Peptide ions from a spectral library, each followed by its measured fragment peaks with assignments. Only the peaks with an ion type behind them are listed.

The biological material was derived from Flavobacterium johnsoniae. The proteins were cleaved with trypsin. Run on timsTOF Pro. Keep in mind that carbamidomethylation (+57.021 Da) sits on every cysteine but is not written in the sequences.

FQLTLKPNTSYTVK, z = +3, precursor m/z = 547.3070
[259.1080, 10] b2-NH3;
[276.1320, 13] b2;
[347.2270, 6] y3;
[510.2910, 6] y4;
[617.8410, 9] y11-NH3++;
[626.3510, 25] y11++;
[698.3740, 8] y6;
[747.4120, 17] b13++;
[909.4710, 85] y8;
[1037.5670, 31] y9;
[1150.6420, 5] y10;
[1364.7780, 100] y12;
[1474.8180, 19] y13-H2O
Conf.: firm, 99%

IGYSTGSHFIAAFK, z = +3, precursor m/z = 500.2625
[294.1820, 26] y2;
[480.2570, 14] y9-H2O++;
[549.3430, 19] y5;
[977.5220, 22] y9;
[978.5220, 24] y9 M+1;
[1078.5811, 61] y10;
[1165.6200, 100] y11;
[1328.6720, 39] y12;
[1385.6910, 79] y13
Conf.: firm, 99%

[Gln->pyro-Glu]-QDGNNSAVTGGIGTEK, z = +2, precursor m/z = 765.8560
[377.2010, 7] y3;
[398.1320, 4] b4;
[434.2250, 27] y4;
[484.1800, 4] a5;
[495.1510, 13] b5-NH3;
[512.1720, 30] b5;
[547.3050, 5] y5;
[581.1940, 22] b6-H2O;
[599.2050, 48] b6;
[604.3340, 18] y6;
[652.2320, 53] b7-H2O;
[661.3520, 38] y7;
[670.2420, 10] b7;
[745.3830, 3] y8-NH3;
[752.2810, 11] b8-NH3;
[756.8510, 10] precursor-H2O++;
[762.3990, 100] y8;
[769.3070, 20] b8;
[853.3260, 7] b9-NH3;
[861.4700, 61] y9;
[870.3620, 10] b9;
[932.5060, 31] y10;
[984.4010, 4] b11;
[1019.5390, 23] y11;
[1116.5551, 6] y12-NH3;
[1133.5730, 6] y12;
[1287.6200, 6] y14-NH3
Conf.: firm, 99%